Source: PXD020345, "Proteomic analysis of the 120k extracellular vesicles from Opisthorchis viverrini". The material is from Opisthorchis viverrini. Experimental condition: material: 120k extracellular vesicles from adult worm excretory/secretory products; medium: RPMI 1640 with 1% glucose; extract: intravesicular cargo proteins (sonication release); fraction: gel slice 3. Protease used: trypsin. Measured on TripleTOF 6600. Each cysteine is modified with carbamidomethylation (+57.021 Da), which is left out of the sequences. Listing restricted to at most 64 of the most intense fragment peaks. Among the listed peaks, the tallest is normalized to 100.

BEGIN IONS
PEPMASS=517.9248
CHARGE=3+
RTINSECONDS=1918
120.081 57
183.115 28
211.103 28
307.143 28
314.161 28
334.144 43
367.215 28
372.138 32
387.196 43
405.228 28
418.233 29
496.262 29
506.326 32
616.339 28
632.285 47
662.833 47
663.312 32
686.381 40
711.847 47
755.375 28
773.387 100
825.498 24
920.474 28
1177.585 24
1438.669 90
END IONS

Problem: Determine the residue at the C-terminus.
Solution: The residue is lysine (K).

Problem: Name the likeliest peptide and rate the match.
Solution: INFGEAFSAMVHTK - confident, 99%

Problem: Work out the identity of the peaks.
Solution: y6 (686.381), y7 (773.387), y7^2 (387.196), y8 (920.474), y9^2 (496.262), y11 (1177.585), y12^2 (662.833), y13 (1438.669), b6 (632.285), y3-18 (367.215), y7-18 (755.375), b2-17 (211.103), FGE internal (334.144), imm(F) (120.081)

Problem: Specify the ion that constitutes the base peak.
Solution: m/z 773.387 represents y7, namely the last 7 residues (SAMVHTK), charge 1+.

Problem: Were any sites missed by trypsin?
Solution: No.